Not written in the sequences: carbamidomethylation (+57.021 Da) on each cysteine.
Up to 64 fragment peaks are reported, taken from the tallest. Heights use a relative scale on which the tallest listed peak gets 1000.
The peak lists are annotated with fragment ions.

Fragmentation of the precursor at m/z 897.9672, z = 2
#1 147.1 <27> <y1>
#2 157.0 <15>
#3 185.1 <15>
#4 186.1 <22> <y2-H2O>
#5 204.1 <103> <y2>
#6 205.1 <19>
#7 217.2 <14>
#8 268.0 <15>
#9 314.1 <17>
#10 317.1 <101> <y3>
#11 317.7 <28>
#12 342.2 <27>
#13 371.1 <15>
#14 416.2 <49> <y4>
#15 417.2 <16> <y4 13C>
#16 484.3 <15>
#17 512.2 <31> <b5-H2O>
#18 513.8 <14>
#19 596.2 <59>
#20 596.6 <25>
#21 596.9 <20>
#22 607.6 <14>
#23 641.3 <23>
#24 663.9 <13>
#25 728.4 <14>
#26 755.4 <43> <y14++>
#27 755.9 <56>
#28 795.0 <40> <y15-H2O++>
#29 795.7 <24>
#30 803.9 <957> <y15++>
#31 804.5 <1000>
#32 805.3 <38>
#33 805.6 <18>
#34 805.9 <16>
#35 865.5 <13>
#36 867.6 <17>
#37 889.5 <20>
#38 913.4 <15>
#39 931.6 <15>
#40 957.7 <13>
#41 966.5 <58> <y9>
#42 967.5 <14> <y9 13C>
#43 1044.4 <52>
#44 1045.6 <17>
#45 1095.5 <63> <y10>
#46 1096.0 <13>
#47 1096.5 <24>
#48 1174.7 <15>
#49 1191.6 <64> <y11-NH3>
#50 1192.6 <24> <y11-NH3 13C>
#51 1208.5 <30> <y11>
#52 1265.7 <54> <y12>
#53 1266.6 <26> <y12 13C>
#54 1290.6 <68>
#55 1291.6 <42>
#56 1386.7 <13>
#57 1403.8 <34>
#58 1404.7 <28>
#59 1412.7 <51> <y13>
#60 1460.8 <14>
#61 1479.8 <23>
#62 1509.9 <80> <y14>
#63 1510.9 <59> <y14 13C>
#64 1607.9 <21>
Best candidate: TSPPFGLETTSNFVLGK
Reliability: confident
Modified residues: none
Matched intensity: 49%
Bonds covered: 11 of 16

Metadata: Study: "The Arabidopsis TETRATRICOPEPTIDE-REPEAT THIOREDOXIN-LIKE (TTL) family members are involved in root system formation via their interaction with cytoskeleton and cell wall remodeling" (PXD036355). The biological source of the sample is Arabidopsis thaliana. The sample: material: seedlings (2-week-old); extract: anti-GFP immunoprecipitate. Peptides were produced with trypsin as the protease. Instrument used: Orbitrap Fusion. Low-resolution MS/MS; allow 0.5 m/z on fragment masses.